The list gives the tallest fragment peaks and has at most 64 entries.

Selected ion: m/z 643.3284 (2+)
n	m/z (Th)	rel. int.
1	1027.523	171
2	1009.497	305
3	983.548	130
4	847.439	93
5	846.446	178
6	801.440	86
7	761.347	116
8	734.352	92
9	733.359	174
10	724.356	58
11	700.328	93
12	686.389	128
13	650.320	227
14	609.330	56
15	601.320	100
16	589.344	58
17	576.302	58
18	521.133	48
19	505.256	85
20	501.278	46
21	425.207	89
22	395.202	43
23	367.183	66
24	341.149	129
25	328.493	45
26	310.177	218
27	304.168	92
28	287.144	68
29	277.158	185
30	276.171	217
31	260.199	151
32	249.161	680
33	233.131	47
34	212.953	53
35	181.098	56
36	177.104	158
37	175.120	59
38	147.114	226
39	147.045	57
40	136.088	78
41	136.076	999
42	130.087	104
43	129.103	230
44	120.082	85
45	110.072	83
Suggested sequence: YLYLT(-h2o)PQDYK (prob. 90%)
Precursor mass error: +2.5 ppm; Bond coverage: 7 of 9; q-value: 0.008; Precursor neutral mass: 1284.642 Da; Stretches of unproven order: Y1-L2, P6-Q7
Peak identities: 147.114 [y1 +K], 310.177 [y2 +Y], 425.207 [y3 +D], 650.320 [y5 +PQ], 733.359 [y6 +T(-h2o)], 367.183 [y6++], 846.446 [y7 +L], 1009.497 [y8 +Y], 505.256 [y8++], 277.158 [b2 +YL], 129.103 [y1-H2O], 130.087 [y1-NH3], 249.161 [a2], 181.098 [internal T(-h2o)P], 341.149 [internal PQD], 136.076 [imm Y]

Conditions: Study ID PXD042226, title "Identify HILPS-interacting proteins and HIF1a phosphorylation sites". Sampled organism(s): Homo sapiens. Sample details: material: RNA pull-down eluate; treatment: bait: biotinylated antisense HILPS RNA (control). Proteolysis was carried out with trypsin. Acquisition details: instrument Q Exactive, fragmentation HCD.